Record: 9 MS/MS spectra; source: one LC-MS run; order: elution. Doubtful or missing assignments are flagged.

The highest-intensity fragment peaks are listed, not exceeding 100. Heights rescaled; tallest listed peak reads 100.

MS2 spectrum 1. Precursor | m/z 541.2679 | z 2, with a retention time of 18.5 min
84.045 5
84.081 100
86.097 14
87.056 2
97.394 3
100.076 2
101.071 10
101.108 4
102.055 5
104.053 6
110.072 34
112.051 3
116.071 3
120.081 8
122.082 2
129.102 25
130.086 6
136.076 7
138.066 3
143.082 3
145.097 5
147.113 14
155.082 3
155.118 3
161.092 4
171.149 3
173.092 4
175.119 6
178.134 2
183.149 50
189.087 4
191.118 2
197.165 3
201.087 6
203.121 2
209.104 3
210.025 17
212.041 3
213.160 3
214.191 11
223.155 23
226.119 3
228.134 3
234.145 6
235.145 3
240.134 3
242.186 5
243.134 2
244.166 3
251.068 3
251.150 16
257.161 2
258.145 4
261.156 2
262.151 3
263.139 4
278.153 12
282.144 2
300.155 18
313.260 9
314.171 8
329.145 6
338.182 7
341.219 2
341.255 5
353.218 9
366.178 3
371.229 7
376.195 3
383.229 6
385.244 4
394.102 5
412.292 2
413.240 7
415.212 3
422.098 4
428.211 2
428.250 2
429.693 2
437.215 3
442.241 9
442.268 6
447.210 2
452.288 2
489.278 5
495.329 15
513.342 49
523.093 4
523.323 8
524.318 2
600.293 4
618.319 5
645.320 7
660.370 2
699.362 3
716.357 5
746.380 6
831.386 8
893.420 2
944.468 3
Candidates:
1. HIDAPGQESK - moderate
Peak labels:
  84.045 E-H2O immonium
  84.081 K-NH3 immonium
  86.097 L/I immonium
  101.071 Q immonium
  101.108 K immonium
  102.055 E immonium
  110.072 H immonium
  129.102 y1-H2O
  130.086 y1-NH3
  147.113 y1
  223.155 a2
  234.145 y2
  251.150 b2
  338.182 a3
  366.178 b3
  437.215 b4
  645.320 y6
  716.357 y7
  831.386 y8
  944.468 y9

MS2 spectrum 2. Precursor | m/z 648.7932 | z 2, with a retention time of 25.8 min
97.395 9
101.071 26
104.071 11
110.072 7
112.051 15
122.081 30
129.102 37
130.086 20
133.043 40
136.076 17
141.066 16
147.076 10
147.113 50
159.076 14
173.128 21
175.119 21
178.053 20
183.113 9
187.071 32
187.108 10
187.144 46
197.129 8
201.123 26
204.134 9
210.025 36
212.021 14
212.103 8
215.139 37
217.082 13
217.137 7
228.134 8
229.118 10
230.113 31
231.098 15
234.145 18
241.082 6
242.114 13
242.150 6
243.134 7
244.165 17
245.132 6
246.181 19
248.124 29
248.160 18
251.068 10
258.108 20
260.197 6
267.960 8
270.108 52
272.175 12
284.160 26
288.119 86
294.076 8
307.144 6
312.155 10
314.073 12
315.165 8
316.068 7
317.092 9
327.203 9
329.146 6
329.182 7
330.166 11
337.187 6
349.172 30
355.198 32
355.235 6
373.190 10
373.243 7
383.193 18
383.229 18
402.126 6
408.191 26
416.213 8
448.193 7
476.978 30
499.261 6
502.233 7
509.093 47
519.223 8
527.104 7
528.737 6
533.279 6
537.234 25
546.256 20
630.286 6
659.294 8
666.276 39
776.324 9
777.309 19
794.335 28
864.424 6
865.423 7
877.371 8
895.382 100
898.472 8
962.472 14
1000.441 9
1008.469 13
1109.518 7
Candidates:
1. ADTLTQEEC[Carbamidomethyl]TK at M+1 - very high
Peak labels:
  101.071 Q immonium
  129.102 y1-H2O
  130.086 y1-NH3
  133.043 C(cam) immonium
  147.113 y1
  159.076 a2
  187.071 b2
  248.160 y2
  270.108 b3-H2O
  288.119 b3
  312.155 internal DTL-H2O
  330.166 internal DTL
  383.193 b4-H2O
  408.191 y3
  448.193 y7++
  519.223 y4-H2O
  537.234 y4
  546.256 y9-H2O++
  666.276 y5
  776.324 y6-H2O
  777.309 y6-NH3
  794.335 y6
  877.371 y7-H2O
  895.382 y7
  1008.469 y8
  1109.518 y9

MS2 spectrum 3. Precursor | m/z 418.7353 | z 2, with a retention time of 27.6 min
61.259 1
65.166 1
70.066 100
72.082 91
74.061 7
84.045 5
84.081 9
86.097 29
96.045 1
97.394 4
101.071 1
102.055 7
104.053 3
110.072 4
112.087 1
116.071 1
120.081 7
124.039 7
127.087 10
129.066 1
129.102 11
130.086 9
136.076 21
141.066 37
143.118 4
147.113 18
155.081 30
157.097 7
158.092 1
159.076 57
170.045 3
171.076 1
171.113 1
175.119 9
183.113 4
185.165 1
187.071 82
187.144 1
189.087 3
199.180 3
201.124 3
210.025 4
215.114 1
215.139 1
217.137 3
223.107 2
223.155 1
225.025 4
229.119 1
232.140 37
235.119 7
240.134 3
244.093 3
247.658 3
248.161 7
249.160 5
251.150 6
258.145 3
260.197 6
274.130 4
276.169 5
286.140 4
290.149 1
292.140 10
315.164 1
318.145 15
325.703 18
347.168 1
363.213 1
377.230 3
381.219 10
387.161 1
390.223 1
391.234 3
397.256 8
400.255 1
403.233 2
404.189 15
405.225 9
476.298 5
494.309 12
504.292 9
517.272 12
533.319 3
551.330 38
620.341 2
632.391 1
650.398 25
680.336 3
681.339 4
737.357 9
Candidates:
1. GEVGPHLK - very high
Peak labels:
  70.066 P immonium
  72.082 V immonium
  84.045 E-H2O immonium
  84.081 K-NH3 immonium
  86.097 L/I immonium
  102.055 E immonium
  110.072 H immonium
  127.087 internal GP-CO
  129.102 y1-H2O
  130.086 y1-NH3
  147.113 y1
  155.081 internal GP
  157.097 internal VG
  159.076 a2
  187.071 b2
  201.124 internal EV-CO
  223.155 internal HL-CO
  229.119 internal EV
  235.119 internal PH
  247.658 y4++
  251.150 internal HL
  258.145 a3
  260.197 y2
  276.169 y5++
  286.140 b3
  292.140 internal GPH
  325.703 y6++
  381.219 y7-H2O++
  390.223 y7++
  397.256 y3
  405.225 internal GPHL
  476.298 y4-H2O
  494.309 y4
  551.330 y5
  650.398 y6

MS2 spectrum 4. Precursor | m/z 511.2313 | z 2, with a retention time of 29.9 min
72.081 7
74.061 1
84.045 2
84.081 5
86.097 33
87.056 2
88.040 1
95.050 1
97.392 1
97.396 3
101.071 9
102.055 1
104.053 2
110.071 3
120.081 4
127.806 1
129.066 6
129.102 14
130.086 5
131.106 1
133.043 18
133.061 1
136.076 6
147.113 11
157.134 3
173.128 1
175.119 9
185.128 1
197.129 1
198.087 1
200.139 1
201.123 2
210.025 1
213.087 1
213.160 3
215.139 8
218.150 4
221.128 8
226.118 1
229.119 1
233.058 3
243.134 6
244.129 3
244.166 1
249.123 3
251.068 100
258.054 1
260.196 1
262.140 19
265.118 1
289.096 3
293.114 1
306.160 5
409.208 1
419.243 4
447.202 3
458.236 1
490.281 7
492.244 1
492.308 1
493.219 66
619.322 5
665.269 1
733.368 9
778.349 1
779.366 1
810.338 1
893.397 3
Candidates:
1. GAC[Carbamidomethyl]NEALMR - high
Peak labels:
  84.045 E-H2O immonium
  86.097 L/I immonium
  87.056 N immonium
  101.071 a2
  102.055 E immonium
  104.053 M immonium
  129.066 b2
  133.043 C(cam) immonium
  175.119 y1
  289.096 b3
  306.160 y2
  419.243 y3
  447.202 y7++
  490.281 y4
  619.322 y5
  733.368 y6
  893.397 y7

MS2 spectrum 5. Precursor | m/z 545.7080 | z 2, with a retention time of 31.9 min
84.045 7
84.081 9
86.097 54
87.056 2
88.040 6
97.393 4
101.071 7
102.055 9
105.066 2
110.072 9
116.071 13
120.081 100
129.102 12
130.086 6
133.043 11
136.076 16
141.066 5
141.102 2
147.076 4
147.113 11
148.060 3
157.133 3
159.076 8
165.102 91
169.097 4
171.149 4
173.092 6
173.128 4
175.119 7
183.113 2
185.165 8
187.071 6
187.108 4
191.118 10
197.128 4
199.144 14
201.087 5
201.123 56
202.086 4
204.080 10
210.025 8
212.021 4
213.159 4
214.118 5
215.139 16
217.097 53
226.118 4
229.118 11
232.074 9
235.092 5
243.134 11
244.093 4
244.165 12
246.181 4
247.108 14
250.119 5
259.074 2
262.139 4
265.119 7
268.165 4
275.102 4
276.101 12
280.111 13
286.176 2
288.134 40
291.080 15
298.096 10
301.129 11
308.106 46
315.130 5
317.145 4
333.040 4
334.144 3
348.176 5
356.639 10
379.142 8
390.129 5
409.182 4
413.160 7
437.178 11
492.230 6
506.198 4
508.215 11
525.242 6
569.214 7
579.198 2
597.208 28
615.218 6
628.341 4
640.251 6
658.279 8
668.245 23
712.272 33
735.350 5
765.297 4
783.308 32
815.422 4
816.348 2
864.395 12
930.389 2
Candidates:
1. FC[Carbamidomethyl]APSDHC[Carbamidomethyl]P - very high
Peak labels:
  88.040 D immonium
  110.072 H immonium
  116.071 y1
  120.081 F immonium
  133.043 C(cam) immonium
  276.101 y2
  280.111 a2
  308.106 b2
  356.639 y6++
  379.142 b3
  413.160 y3
  437.178 internal PSDH
  597.208 y5-H2O
  615.218 y5
  712.272 y6
  765.297 y7-H2O
  783.308 y7

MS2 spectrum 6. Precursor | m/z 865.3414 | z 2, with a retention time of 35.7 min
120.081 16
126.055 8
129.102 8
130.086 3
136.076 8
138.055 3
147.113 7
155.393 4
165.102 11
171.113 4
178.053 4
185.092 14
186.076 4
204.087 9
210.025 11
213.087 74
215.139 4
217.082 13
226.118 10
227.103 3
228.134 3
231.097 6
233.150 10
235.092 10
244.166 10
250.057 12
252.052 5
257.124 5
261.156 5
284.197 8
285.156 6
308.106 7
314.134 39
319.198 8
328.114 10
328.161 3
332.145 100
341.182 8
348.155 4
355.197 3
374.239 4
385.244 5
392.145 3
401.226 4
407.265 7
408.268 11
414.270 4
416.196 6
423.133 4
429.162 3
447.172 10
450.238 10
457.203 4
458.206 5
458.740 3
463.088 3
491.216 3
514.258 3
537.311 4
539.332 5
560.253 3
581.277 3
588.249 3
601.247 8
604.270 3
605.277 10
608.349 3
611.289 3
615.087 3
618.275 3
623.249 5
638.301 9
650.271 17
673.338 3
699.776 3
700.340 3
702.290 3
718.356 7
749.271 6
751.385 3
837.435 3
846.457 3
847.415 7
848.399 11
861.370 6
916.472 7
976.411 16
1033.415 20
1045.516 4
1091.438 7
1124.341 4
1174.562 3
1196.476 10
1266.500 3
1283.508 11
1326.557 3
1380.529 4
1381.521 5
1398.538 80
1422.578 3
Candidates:
1. FC[Carbamidomethyl]DARPNGDYSDPDT - very high
Peak labels:
  120.081 F immonium
  136.076 Y immonium
  185.092 internal DP-CO
  213.087 internal DP
  217.082 y2-H2O
  235.092 y2
  308.106 b2
  314.134 y3-H2O
  328.114 internal DPD
  332.145 y3
  423.133 b3
  429.162 y4-H2O
  447.172 y4
  650.271 b5
  699.776 b12++
  861.370 b7
  1033.415 b9
  1196.476 b10
  1283.508 b11
  1380.529 b12-H2O
  1381.521 b12-NH3
  1398.538 b12
  1422.578 y13

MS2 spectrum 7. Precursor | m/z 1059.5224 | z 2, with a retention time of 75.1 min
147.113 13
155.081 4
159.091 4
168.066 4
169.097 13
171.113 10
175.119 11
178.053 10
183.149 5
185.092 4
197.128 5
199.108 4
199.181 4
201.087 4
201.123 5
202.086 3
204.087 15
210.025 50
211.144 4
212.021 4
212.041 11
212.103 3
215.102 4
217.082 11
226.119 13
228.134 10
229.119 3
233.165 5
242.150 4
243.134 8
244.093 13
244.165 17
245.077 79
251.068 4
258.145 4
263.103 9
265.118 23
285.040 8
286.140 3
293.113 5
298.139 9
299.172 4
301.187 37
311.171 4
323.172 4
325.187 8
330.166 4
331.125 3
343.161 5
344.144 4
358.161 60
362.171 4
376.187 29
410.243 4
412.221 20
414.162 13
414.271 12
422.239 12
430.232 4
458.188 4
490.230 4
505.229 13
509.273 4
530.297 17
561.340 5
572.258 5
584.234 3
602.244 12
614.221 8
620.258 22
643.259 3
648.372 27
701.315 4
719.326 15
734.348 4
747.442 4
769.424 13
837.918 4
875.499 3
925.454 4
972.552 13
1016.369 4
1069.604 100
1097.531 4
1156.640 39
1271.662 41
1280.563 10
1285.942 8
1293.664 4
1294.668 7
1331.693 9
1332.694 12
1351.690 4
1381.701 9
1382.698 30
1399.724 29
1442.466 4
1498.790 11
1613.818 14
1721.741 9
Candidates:
1. DELFDVQDSPPQVSFIGPK - very high
Peak labels:
  147.113 y1
  155.081 internal GP
  171.113 internal IG
  185.092 internal SP
  215.102 internal DV
  217.082 a2
  226.119 internal PQ
  228.134 internal VQ
  243.134 internal EL
  244.093 internal QD
  244.165 y2
  245.077 b2
  263.103 internal FD
  301.187 y3
  323.172 internal PPQ
  325.187 internal PQV
  330.166 a3
  331.125 internal QDS
  343.161 internal DVQ
  358.161 b3
  362.171 internal FDV
  376.187 internal LFD
  412.221 internal PQVS
  414.271 y4
  422.239 internal PPQV
  458.188 internal DVQD
  490.230 internal FDVQ
  505.229 b4
  509.273 internal PPQVS
  561.340 y5
  602.244 b5-H2O
  620.258 b5
  648.372 y6
  701.315 b6-H2O
  719.326 b6
  747.442 y7
  875.499 y8
  972.552 y9
  1069.604 y10
  1156.640 y11
  1271.662 y12
  1381.701 y13-H2O
  1382.698 y13-NH3
  1399.724 y13
  1498.790 y14
  1613.818 y15

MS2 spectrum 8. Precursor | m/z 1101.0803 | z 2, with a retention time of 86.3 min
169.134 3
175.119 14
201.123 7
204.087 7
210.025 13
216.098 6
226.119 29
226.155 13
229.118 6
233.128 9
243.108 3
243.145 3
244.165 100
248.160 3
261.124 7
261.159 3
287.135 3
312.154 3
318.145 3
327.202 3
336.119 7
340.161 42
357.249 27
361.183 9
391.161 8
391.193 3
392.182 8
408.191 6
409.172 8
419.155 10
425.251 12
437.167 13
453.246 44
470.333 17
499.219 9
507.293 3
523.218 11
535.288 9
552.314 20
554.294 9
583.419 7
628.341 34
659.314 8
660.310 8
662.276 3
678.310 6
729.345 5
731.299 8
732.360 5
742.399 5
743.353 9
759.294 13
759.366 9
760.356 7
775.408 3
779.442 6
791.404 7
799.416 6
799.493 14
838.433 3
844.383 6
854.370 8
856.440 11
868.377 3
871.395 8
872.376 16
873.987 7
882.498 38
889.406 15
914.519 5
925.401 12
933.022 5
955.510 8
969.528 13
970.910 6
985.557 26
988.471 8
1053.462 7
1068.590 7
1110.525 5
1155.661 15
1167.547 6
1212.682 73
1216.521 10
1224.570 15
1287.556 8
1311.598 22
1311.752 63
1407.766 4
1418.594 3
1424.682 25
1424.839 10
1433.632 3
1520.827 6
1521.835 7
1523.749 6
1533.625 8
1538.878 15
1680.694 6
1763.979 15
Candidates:
1. N[Deamidated]GYTPQNIVGGIADSEILLPK at M+1 - high
Peak labels:
  226.119 internal PQ
  226.155 y2-H2O
  243.108 internal QN
  244.165 y2
  327.202 internal NIV
  336.119 b3
  340.161 internal PQN
  357.249 y3
  409.172 a4
  419.155 b4-H2O
  437.167 b4
  453.246 internal PQNI
  470.333 y4
  552.314 internal PQNIV
  583.419 y5
  662.276 b6
  759.294 b7-NH3
  799.493 y7
  871.395 b8-H2O
  872.376 b8-NH3
  873.987 y17-NH3++
  882.498 y17++
  889.406 b8
  914.519 y8
  933.022 y18++
  985.557 y9
  988.471 b9
  1155.661 y11
  1212.682 y12
  1311.752 y13
  1424.839 y14
  1538.878 y15
  1763.979 y17

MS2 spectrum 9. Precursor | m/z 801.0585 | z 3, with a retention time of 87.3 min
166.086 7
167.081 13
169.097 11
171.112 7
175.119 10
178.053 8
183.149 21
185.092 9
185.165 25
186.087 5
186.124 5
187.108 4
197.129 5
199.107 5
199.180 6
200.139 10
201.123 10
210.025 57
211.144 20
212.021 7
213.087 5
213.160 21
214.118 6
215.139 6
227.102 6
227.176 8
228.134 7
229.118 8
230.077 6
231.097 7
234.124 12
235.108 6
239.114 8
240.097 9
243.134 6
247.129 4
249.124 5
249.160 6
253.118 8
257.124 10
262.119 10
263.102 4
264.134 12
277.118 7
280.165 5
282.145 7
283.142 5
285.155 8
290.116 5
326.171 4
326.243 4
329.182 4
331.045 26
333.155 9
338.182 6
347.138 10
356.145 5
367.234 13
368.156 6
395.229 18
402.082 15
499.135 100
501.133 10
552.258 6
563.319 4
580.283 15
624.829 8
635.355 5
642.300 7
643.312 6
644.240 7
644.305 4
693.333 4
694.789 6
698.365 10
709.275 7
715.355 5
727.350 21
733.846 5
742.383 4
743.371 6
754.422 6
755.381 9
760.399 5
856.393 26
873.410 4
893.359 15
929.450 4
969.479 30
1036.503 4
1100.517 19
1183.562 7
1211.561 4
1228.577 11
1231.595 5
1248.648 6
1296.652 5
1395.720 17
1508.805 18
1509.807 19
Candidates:
1. NFANTLVGVQ[Deamidated]QQMLEFNQYR - low
2. NFANTLVGVQQ[Deamidated]QMLEFNQYR - very low
Peak labels under the best match:
  175.119 y1
  234.124 a2
  262.119 b2
  333.155 b3
  338.182 y2
  580.283 y4
  644.305 b6-NH3
  727.350 y5
  742.383 b7-H2O
  743.371 b7-NH3
  760.399 b7
  856.393 y6
  969.479 y7
  1100.517 y8
  1228.577 y9

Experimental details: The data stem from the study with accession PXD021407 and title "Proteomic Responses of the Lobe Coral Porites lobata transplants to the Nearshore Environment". Source organism: Porites lobata. The sample: material: coral fragment; extract: host S9 post-mitochondrial protein fraction, tryptic digest. Enzyme used for proteolysis: trypsin. Data were collected with HCD fragmentation on Q Exactive.